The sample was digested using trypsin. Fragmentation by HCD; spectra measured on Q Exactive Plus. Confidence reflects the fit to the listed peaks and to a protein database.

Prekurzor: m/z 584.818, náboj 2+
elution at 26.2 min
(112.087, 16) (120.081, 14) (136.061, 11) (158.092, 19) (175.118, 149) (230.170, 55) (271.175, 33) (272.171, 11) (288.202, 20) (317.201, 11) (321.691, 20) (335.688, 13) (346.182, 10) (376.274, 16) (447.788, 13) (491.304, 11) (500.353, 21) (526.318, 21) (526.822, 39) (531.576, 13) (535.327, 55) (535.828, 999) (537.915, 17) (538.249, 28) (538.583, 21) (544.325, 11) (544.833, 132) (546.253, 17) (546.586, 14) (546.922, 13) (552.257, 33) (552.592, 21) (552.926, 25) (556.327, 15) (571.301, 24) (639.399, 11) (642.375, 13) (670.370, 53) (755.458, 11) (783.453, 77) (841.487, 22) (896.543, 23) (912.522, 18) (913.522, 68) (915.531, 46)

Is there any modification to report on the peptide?
Yes. The peptide carries the following: a TMT 6/10/11-plex tag on the N-terminus and phosphorylation on S4.

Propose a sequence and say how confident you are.
[TMT6plex]-SNAS[Phospho]VIIR - probable, 95%

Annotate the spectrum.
{"112.087": "immonium R-17", "158.092": "y1-17", "175.118": "y1", "230.170": "tag ion", "271.175": "y2-17", "288.202": "y2", "317.201": "b1", "500.353": "y4", "535.828": "parent-98^2", "571.301": "b4-98", "670.370": "b5-98", "783.453": "b6-98", "896.543": "b7-98"}